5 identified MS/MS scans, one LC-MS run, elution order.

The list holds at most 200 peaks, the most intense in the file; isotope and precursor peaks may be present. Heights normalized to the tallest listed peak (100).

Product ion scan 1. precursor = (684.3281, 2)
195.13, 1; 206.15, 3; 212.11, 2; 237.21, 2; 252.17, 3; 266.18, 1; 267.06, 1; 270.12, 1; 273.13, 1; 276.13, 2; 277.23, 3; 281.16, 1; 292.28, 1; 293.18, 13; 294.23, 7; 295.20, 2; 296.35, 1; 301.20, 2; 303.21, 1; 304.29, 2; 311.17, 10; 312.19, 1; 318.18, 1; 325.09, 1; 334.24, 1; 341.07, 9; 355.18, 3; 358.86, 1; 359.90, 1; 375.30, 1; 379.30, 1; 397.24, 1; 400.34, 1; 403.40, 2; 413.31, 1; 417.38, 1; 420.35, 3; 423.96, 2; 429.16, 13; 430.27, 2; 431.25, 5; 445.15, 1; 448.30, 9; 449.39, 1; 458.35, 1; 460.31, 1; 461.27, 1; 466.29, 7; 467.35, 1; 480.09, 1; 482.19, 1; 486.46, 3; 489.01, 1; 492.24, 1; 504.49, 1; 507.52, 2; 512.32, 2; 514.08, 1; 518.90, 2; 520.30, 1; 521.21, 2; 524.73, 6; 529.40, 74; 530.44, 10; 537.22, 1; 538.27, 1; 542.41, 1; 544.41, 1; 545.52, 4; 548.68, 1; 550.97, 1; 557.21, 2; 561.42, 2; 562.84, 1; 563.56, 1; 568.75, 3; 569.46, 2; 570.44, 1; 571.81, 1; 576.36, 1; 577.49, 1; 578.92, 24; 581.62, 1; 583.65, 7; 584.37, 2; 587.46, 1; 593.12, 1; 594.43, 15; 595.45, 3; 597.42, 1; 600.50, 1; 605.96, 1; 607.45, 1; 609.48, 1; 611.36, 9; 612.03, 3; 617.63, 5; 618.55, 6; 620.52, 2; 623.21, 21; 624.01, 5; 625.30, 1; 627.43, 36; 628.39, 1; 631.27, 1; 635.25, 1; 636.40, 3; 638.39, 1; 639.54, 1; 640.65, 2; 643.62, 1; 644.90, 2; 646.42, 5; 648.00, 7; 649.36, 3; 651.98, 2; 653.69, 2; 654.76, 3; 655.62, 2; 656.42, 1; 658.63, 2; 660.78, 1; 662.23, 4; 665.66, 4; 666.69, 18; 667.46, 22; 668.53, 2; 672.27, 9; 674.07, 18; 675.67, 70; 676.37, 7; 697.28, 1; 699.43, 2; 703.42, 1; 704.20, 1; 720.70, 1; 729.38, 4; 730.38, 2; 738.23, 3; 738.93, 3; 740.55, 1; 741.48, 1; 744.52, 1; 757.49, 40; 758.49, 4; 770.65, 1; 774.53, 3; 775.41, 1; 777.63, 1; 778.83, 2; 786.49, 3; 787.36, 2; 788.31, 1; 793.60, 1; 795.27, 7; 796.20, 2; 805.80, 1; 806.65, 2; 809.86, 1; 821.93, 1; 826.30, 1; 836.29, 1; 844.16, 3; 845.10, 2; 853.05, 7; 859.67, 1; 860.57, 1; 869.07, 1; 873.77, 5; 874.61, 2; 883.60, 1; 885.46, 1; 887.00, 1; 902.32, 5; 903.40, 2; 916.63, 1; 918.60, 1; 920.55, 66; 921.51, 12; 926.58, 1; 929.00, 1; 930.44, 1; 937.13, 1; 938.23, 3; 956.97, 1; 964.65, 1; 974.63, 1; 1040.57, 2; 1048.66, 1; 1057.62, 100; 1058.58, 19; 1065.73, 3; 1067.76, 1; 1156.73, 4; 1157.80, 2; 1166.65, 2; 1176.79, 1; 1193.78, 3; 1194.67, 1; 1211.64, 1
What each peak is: {"466.29": "y(3) +YQR", "594.43": "y(4) +Q", "757.49": "y(5) +Y", "920.55": "y(6) +Y", "1057.62": "y(7) +H", "529.40": "y(7)²⁺", "1156.73": "y(8) +V", "578.92": "y(8)²⁺", "627.43": "y(9)²⁺ +P", "311.17": "b(3) +NPV", "448.30": "b(4) +H", "611.36": "b(5) +Y", "774.53": "b(6) +Y", "293.18": "b(3)-H2O", "431.25": "b(4)-NH3", "420.35": "a(4)", "675.67": "p-H2O²⁺", "449.39": "b(4) 13C", "467.35": "y(3) 13C", "595.45": "y(4) 13C", "758.49": "y(5) 13C", "775.41": "b(6) 13C", "921.51": "y(6) 13C", "1058.58": "y(7) 13C", "1157.80": "y(8) 13C"}
Candidate: NPVHYYQYQR
Match confidence: almost certain
Chemical formula: C63H86N18O17 | Matched intensity: 56% | Species: Staphylococcus aureus | Observed mass: 1366.642 Da

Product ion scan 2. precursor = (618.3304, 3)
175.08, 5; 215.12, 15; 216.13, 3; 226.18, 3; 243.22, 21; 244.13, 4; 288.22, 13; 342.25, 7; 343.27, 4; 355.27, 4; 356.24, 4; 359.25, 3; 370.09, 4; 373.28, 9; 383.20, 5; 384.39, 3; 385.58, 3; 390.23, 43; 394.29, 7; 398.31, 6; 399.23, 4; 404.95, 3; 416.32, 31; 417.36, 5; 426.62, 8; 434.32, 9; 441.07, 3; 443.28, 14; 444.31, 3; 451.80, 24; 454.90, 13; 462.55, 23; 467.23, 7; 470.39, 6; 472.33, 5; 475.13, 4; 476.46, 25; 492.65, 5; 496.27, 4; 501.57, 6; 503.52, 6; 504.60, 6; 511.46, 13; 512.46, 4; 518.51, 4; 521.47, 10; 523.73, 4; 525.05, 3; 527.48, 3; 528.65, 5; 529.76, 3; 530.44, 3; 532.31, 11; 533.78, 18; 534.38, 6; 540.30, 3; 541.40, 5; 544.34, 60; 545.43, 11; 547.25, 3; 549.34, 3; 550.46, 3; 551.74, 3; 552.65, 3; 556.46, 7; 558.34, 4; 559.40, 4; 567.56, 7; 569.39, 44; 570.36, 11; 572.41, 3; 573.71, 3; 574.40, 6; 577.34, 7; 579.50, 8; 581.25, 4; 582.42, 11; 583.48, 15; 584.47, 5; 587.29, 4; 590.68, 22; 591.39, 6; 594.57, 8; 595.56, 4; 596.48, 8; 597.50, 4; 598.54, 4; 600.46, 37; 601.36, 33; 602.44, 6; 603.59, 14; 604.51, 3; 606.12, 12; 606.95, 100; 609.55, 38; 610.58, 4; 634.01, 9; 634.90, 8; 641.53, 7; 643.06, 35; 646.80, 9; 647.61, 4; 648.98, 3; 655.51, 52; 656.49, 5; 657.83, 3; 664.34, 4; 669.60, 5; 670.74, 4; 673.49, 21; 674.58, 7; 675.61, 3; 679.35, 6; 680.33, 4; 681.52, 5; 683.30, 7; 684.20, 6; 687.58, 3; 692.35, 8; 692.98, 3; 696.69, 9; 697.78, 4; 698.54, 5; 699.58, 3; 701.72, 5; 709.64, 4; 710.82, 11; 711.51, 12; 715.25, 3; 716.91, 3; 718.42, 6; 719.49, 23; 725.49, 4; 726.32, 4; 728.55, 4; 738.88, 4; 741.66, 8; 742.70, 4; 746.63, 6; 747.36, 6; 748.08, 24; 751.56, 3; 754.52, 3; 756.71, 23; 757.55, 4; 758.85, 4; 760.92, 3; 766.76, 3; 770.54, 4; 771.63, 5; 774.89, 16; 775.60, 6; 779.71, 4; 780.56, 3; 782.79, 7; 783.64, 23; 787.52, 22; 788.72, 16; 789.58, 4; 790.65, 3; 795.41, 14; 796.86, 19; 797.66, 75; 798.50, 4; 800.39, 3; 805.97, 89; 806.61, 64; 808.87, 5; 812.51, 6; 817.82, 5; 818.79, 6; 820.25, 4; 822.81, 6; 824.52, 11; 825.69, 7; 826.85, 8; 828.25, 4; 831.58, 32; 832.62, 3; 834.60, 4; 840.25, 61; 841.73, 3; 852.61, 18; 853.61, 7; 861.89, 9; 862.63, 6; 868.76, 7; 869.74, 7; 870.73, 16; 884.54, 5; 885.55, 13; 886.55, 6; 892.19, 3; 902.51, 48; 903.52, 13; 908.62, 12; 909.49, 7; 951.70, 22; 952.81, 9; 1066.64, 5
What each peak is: {"288.22": "y(2) +IR", "416.32": "y(3) +Q", "544.34": "y(4) +Q", "673.49": "y(5) +E", "787.52": "y(6) +N", "902.51": "y(7) +D", "451.80": "y(7)²⁺", "594.57": "y(10)²⁺ +EGV", "643.06": "y(11)²⁺ +P", "756.71": "y(13)²⁺ +KV", "805.97": "y(14)²⁺ +V", "870.73": "y(15)²⁺ +E", "243.22": "b(2) +LE", "342.25": "b(3) +V", "470.39": "b(4) +K", "569.39": "b(5) +V", "852.61": "b(8) +PEG", "951.70": "b(9) +V", "476.46": "b(9)²⁺", "1066.64": "b(10) +D", "533.78": "b(10)²⁺", "655.51": "b(12)²⁺ +NE", "719.49": "b(13)²⁺ +Q", "783.64": "b(14)²⁺ +Q", "840.25": "b(15)²⁺ +I", "215.12": "a(2)", "417.36": "y(3) 13C", "545.43": "y(4) 13C", "570.36": "b(5) 13C", "674.58": "y(5) 13C", "853.61": "b(8) 13C", "903.52": "y(7) 13C", "952.81": "b(9) 13C"}
Candidate: LEVKVPEGVDNEQQIR
Match confidence: almost certain
Chemical formula: C79H133N23O28 | Matched intensity: 36% | Species: Staphylococcus aureus | Observed mass: 1851.969 Da

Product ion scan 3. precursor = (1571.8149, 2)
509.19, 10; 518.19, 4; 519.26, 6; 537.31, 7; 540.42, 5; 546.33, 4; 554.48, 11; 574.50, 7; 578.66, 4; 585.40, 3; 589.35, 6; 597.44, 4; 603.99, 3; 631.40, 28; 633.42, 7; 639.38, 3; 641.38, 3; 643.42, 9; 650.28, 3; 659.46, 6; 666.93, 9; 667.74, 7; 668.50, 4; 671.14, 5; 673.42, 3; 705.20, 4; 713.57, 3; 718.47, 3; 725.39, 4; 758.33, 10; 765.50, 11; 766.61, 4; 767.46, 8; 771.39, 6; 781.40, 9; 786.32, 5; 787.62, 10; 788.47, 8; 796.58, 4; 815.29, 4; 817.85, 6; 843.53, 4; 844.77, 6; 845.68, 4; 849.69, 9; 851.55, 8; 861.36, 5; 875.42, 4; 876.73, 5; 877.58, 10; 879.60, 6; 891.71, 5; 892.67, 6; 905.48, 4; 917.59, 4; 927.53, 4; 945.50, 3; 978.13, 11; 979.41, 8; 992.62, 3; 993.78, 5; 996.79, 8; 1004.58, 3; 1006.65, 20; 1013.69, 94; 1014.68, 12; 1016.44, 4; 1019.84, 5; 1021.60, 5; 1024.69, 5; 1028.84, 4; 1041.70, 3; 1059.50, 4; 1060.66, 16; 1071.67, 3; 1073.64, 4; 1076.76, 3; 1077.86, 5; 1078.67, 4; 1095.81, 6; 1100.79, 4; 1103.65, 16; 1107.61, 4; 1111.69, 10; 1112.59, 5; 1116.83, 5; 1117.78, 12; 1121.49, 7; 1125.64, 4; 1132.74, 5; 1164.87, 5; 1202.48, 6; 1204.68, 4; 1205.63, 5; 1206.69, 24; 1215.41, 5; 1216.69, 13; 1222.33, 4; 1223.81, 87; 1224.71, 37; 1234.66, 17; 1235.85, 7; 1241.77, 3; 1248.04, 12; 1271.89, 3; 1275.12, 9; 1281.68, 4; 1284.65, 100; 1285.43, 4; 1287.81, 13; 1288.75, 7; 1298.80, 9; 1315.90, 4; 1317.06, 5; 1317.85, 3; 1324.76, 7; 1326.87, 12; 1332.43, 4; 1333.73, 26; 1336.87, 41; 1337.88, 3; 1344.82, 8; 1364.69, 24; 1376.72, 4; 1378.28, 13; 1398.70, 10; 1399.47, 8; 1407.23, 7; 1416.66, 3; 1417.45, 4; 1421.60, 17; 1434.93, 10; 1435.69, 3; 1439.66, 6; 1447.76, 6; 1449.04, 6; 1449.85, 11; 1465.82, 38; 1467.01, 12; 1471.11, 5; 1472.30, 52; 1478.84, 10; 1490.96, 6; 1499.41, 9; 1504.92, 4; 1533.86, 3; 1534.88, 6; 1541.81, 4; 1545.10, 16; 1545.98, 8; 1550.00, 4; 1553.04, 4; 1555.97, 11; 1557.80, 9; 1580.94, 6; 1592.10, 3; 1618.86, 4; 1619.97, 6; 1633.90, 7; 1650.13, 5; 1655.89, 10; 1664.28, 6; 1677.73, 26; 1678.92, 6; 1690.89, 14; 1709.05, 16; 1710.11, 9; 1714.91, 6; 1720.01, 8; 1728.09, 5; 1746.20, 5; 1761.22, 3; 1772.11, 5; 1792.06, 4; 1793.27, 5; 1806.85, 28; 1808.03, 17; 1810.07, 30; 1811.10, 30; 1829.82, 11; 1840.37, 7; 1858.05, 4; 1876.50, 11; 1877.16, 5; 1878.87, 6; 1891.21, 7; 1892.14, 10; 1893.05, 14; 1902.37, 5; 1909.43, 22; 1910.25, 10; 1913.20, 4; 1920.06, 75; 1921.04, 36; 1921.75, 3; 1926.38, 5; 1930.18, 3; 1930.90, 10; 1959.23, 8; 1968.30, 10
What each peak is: {"574.50": "y(5)", "787.62": "y(7) +NV", "1013.69": "y(9) +PE", "1223.81": "y(11) +PL", "1336.87": "y(12) +L", "1465.82": "y(13) +E", "1580.94": "y(14) +D", "1709.05": "y(15) +K", "1810.07": "y(16) +T", "1284.65": "y(23)²⁺", "1421.60": "y(26)²⁺ +GGC(+57.02)", "861.36": "b(9)", "1121.49": "b(11) +PY", "1234.66": "b(12) +I", "1333.73": "b(13) +V", "1806.85": "b(17)", "1920.06": "b(18) +L", "1792.06": "y(16)-H2O", "1891.21": "y(17)-H2O", "1892.14": "y(17)-NH3", "786.32": "b(8)-H2O", "843.53": "b(9)-H2O", "1103.65": "b(11)-H2O", "1216.69": "b(12)-H2O", "1206.69": "a(12)", "1014.68": "y(9) 13C", "1224.71": "y(11) 13C", "1337.88": "y(12) 13C", "1467.01": "y(13) 13C", "1710.11": "y(15) 13C", "1808.03": "b(17) 13C", "1811.10": "y(16) 13C", "1893.05": "y(17)-NH3 13C", "1921.04": "b(18) 13C"}
Candidate: SLTGGC(+57.02)PMGPYIVTKDELPLPENVNIVTK
Match confidence: almost certain
Chemical formula: C139H228N34O44S2 | Matched intensity: 43% | Species: Staphylococcus aureus | Observed mass: 3141.615 Da

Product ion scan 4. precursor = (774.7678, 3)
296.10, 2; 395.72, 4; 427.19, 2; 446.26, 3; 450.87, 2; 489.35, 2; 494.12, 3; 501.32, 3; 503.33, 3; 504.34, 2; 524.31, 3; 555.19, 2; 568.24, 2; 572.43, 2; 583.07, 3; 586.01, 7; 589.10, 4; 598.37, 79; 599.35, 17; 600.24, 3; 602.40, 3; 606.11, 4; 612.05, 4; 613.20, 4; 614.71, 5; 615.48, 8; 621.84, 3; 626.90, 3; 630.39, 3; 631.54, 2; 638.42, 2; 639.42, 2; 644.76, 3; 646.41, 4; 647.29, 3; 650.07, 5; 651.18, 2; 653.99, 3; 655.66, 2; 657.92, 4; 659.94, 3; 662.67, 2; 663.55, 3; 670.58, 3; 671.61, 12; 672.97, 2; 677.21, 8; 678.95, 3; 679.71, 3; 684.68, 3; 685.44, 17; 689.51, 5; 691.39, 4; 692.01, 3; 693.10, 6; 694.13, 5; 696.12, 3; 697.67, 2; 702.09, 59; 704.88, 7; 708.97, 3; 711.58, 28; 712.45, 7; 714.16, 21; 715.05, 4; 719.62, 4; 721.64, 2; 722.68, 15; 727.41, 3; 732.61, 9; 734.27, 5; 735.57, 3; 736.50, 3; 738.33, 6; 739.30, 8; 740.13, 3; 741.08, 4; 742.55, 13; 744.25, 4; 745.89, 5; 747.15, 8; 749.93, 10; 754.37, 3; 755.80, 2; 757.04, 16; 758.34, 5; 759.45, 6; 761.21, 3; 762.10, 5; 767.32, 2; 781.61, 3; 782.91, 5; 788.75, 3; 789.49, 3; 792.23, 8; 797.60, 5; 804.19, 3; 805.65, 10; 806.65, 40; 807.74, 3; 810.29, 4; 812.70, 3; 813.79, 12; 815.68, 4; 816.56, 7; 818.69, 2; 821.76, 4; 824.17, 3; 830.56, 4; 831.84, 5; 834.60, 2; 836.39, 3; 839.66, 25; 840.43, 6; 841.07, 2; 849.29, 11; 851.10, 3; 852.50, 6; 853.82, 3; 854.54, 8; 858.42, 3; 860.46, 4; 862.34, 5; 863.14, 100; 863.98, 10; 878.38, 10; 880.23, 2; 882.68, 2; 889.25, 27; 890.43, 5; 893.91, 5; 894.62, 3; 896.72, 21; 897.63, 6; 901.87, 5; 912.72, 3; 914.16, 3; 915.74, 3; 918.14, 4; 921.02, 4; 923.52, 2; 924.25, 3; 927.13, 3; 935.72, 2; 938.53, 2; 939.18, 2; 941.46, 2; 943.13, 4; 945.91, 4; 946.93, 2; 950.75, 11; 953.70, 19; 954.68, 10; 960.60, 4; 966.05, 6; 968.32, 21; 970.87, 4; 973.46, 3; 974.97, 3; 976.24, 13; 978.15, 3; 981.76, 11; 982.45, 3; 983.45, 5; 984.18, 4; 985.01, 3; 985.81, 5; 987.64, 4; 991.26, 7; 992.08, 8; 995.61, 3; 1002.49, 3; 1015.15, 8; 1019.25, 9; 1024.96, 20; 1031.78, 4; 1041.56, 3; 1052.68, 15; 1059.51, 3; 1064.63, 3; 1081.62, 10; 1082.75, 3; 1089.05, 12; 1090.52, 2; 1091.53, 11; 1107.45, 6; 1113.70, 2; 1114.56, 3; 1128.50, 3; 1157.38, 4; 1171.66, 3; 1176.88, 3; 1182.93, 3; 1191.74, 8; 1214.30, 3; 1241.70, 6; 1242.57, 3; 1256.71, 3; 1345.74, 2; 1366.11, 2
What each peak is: {"711.58": "y(6)", "839.66": "y(8) +GA", "896.72": "y(9) +G", "953.70": "y(10) +G", "1081.62": "y(12) +GA", "671.61": "y(14)²⁺ +FI", "981.76": "b(8)", "1241.70": "b(10) +FI", "685.44": "b(12)²⁺ +GA", "714.16": "b(13)²⁺ +G", "742.55": "b(14)²⁺ +G", "806.65": "b(16)²⁺ +GA", "863.14": "b(17)²⁺ +I", "968.32": "b(19)²⁺ +PL", "1089.05": "b(21)²⁺ +LQ", "1024.96": "b(20)²⁺ or y(11)", "712.45": "y(6) 13C", "897.63": "y(9) 13C", "954.68": "y(10) 13C", "1082.75": "y(12) 13C", "1242.57": "b(10) 13C"}
Candidate: FKQVTDYVFIGAGGGAIPLLQK
Match confidence: almost certain
Chemical formula: C110H172N26O29 | Matched intensity: 30% | Species: Staphylococcus aureus | Observed mass: 2321.282 Da

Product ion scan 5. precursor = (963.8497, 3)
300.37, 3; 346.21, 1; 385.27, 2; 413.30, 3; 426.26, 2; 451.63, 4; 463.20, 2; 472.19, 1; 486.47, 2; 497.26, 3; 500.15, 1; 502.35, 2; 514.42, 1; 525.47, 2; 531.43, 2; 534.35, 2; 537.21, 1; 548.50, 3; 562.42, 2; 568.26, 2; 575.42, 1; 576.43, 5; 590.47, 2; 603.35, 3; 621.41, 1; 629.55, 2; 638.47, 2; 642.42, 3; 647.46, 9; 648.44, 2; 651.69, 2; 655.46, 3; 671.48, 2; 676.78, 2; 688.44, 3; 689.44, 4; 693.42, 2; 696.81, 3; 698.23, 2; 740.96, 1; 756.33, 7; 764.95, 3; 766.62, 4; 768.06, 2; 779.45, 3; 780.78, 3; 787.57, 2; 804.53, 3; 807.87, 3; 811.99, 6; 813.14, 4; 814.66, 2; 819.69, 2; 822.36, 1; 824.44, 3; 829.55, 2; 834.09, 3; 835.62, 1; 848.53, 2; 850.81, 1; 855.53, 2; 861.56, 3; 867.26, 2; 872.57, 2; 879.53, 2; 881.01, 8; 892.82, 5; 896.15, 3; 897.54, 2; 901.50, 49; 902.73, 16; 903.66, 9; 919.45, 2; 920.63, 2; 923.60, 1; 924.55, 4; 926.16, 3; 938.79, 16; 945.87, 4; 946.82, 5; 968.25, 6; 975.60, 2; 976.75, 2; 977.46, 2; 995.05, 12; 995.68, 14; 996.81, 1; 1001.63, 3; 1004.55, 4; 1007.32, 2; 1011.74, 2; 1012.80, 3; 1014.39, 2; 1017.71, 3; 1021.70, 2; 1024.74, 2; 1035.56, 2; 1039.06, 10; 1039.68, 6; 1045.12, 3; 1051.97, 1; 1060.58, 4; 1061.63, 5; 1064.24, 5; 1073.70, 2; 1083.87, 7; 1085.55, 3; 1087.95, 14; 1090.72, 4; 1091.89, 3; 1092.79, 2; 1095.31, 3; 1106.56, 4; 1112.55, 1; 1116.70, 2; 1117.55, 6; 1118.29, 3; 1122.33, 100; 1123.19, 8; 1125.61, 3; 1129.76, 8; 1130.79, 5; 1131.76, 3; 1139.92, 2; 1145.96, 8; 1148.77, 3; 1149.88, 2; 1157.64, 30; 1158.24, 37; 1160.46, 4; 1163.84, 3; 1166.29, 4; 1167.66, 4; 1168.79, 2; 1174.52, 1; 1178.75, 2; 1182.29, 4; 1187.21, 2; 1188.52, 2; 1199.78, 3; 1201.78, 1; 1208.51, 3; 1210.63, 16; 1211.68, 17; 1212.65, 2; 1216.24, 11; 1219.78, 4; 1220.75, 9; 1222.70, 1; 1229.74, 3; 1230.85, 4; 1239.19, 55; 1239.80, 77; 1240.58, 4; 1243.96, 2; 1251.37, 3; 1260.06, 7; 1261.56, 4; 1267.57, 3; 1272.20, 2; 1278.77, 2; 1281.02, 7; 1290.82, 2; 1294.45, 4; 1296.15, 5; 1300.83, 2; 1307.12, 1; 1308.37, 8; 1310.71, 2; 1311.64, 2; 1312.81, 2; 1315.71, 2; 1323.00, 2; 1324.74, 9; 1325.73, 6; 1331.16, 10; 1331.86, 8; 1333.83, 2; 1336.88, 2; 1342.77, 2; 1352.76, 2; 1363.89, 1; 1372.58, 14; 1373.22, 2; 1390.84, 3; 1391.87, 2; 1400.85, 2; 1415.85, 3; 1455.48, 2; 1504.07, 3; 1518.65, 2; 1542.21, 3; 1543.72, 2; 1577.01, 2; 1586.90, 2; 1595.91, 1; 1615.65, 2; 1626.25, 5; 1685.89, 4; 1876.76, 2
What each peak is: {"689.44": "y(6)", "804.53": "y(7) +D", "901.50": "y(8) +P", "1129.76": "y(10) +DI", "1122.33": "y(20)²⁺", "1157.64": "y(21)²⁺ +A", "1239.19": "y(22)²⁺ +Y", "1331.16": "y(24)²⁺ +AI", "300.37": "b(3) +DIA", "413.30": "b(4) +I", "576.43": "b(5) +Y", "647.46": "b(6) +A", "1390.84": "b(13)", "881.01": "b(16)²⁺ +KIE", "938.79": "b(17)²⁺ +D", "995.05": "b(18)²⁺ +I", "1372.58": "b(25)²⁺", "648.44": "b(6) 13C", "1130.79": "y(10) 13C", "1391.87": "b(13) 13C"}
Candidate: DIAIYAPLTGEFVKIEDIPDPVFAQK
Match confidence: almost certain
Chemical formula: C136H209N29O40 | Matched intensity: 33% | Observed mass: 2888.527 Da

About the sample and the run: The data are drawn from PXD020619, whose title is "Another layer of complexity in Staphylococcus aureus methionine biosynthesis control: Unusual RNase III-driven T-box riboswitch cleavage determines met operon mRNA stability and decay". The material is from Staphylococcus aureus subsp. aureus str. Newman. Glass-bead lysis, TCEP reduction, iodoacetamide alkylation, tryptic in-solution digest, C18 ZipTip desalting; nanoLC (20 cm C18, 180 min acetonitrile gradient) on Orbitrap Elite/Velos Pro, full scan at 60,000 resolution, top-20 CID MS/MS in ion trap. Digestion of the proteins employed trypsin. The fragments were produced by CID. Expect fragment mass errors of up to 0.5 m/z.